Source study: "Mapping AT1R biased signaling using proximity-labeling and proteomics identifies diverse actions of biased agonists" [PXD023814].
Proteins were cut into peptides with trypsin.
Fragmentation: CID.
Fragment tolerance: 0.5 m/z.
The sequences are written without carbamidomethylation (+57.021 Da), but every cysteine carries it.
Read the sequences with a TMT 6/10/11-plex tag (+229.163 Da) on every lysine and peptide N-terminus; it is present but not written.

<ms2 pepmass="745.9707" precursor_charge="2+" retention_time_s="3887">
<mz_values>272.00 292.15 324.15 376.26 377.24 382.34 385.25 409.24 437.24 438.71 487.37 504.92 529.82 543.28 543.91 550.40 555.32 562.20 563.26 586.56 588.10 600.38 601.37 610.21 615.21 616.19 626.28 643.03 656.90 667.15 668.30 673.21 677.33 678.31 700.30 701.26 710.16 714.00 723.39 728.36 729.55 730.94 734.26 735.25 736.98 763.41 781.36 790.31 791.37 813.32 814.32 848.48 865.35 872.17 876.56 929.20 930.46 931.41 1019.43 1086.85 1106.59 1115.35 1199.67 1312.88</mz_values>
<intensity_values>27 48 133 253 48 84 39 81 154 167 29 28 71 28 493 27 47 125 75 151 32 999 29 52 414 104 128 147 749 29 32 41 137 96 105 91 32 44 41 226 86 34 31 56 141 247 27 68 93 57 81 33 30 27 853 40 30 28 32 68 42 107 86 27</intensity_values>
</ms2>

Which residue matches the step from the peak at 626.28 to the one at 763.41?
The distance between the peaks is 137.13, which fits the residue mass of histidine (H), 137.06.

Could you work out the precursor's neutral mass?
1489.927 Da, which is the difference m/z − 1.00728 multiplied by 2.

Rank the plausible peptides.
VIIAHLPLLIC
Confidence: 0.99
Next best: nothing close

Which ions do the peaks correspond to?
| m/z | ion |
|---|---|
| 292.15 | y2 |
| 382.34 | b5++ |
| 438.71 | b6++ |
| 543.91 | b8++ |
| 555.32 | b3 |
| 600.38 | b9++ |
| 615.21 | y5 |
| 616.19 | y5 isotope |
| 626.28 | b4 |
| 656.90 | b10++ |
| 728.36 | y6 |
| 729.55 | y6 isotope |
| 736.98 | parent-H2O++ |
| 763.41 | b5 |
| 848.48 | a6 |
| 865.35 | y7 |
| 876.56 | b6 |
| 1199.67 | b9 |
| 1312.88 | b10 |